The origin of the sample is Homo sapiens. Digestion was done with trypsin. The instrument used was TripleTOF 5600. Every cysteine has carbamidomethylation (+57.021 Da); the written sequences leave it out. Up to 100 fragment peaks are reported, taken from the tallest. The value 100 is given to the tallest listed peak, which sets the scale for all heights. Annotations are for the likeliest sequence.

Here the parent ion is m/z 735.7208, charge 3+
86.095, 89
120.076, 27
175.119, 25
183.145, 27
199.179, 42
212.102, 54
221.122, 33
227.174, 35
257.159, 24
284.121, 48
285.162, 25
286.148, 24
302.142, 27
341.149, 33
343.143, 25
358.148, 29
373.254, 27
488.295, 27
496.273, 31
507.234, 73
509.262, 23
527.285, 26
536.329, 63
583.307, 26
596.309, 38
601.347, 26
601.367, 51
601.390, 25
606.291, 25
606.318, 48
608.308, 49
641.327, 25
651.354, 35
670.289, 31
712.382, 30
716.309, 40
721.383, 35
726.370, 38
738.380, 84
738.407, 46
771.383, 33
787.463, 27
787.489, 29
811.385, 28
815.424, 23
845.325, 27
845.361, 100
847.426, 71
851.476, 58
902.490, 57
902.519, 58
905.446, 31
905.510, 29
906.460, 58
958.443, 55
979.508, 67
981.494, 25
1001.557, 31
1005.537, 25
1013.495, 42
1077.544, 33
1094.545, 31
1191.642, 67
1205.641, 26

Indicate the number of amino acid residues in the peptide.
It has 19 residues.

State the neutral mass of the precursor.
The m/z less the proton mass (1.00728), all multiplied by 3, is 2204.141 Da.

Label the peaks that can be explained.
175.119 → y1 +R
536.329 → y4 +FTL
651.354 → y5 +D
738.380 → y6 +S
851.476 → y7 +L
1094.545 → y9 +NE
596.309 → y10^2 +P
811.385 → y14^2
227.174 → b2 +LI
981.494 → y17-NH3^2
199.179 → a2
341.149 → int PNE
527.285 → int PITSQ
641.327 → int PITSQN
86.095 → Imm-L/I

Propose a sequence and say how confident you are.
LIFPITSQNPNELSDFTLR
Match confidence: 0.90
Competing matches: none found

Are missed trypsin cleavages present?
No, none.

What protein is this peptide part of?
SH3 domain-binding protein 4 (SH3BP4, Q9P0V3), residues 572 to 590.

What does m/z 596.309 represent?
m/z: 596.309 | Ion: y10^2 | Description: the last 10 residues (PNELSDFTLR), charge 2+

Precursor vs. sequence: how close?
The calculated m/z equals 735.7232; accordingly, the error equals -3.2 ppm.